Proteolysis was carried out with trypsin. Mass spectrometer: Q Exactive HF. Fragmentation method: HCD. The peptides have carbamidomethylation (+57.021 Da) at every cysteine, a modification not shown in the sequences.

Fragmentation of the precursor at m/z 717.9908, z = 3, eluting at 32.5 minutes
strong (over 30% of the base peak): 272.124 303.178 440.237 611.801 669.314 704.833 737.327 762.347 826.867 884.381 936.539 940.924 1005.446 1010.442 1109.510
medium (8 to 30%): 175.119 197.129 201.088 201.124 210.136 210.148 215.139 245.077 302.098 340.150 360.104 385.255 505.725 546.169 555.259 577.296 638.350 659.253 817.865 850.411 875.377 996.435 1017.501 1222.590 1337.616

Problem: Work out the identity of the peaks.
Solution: y1 +R = 175.119; y3 +GA = 303.178; y4 +H = 440.237; y5 +H = 577.296; y6 +C = 737.327; y7 +I = 850.411; y8 +C = 1010.442; y8++ = 505.725; y9 +V = 1109.510; y9++ = 555.259; y10 +I = 1222.590; y10++ = 611.801; y11 +D = 1337.616; y11++ = 669.314; y12++ +A = 704.833; y13++ +D = 762.347; y14++ +E = 826.867; y15++ +D = 884.381; y16++ +L = 940.924; y17++ +E = 1005.446; b3 +AAE = 272.124; y14-H2O++ = 817.865; y15-H2O++ = 875.377; y17-H2O++ = 996.435; AE internal = 201.088; DE internal = 245.077; DAD internal = 302.098; DED internal = 360.104

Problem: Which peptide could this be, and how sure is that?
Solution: AAELDEDADIVCICHHGAR
Reliability: 99%

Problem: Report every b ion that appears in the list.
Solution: b3.

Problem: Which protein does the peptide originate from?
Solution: Sulfurtransferase (pspE2, Q0K7R7), residues 52 to 70.